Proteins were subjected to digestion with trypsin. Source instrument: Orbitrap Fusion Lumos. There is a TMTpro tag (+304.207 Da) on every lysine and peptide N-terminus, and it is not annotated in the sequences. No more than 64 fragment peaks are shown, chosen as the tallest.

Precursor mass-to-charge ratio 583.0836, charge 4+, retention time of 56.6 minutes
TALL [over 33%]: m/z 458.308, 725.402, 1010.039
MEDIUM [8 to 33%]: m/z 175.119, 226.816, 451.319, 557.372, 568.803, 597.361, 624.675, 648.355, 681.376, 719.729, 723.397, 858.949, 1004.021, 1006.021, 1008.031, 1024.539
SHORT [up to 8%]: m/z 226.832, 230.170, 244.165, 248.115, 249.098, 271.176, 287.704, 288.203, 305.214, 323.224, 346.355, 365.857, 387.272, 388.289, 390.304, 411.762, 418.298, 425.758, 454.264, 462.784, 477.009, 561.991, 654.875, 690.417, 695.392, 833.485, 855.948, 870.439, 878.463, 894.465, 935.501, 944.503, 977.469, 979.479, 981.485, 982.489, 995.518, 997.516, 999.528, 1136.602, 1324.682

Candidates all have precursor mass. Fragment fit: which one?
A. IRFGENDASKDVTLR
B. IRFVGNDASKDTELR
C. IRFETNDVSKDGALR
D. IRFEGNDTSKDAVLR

Select D (IRFEGNDTSKDAVLR). Matched b and y ions per candidate: 11 for A, 6 for B, 7 for C and 16 for D.

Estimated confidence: 99%
Peak identities: {"175.119": "y1", "271.176": "y2-NH3", "287.704": "b2++", "288.203": "y2", "305.214": "intact tag", "387.272": "y3", "390.304": "a1", "418.298": "b1", "425.758": "b4++", "458.308": "y4", "557.372": "b2-NH3", "568.803": "b7++", "597.361": "y8++", "624.675": "b11+++", "648.355": "b12+++", "654.875": "y9++", "681.376": "b13+++", "833.485": "b4-NH3", "878.463": "y13++", "1136.602": "b7", "1324.682": "b9"}